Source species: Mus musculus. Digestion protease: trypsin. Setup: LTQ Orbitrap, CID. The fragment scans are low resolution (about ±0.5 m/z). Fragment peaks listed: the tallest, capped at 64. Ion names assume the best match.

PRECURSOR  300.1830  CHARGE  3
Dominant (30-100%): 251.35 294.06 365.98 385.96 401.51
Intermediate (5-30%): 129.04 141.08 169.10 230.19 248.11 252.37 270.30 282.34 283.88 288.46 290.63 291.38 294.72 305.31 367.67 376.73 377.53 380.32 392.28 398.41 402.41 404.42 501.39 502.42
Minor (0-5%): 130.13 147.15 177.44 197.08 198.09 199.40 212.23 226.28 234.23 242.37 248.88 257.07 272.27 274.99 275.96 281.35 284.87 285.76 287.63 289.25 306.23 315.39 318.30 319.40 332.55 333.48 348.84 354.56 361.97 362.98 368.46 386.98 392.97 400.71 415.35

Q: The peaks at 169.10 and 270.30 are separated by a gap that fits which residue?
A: A difference of 101.20 is observed; it matches threonine (T), residue mass 101.05.

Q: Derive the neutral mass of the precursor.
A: 897.527 Da, the result of (m/z minus 1.00728) times 3.

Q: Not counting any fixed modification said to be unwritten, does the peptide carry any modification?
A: None to report.

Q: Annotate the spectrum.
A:
147.15 → y1 +K
234.23 → y2 +S
305.31 → y3 +A
404.42 → y4 +V
501.39 → y5 +P
251.35 → y5^2+
365.98 → y7^2+ +TK
401.51 → y8^2+ +A
169.10 → b2 +PA
270.30 → b3 +T
398.41 → b4 +K
502.42 → y5 isotope

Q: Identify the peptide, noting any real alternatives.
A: PATKPVASK (99%)

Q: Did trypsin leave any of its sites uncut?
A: Zero missed sites.

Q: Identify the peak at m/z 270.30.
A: Ion b3 is the peak at m/z 270.30: the first 3 residues (PAT), charge 1+.

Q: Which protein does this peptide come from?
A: Microtubule-associated protein 1B (Map1b, P14873), residues 547 to 555.

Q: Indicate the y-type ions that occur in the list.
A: y1, y2, y3, y4, y5, y7 and y8.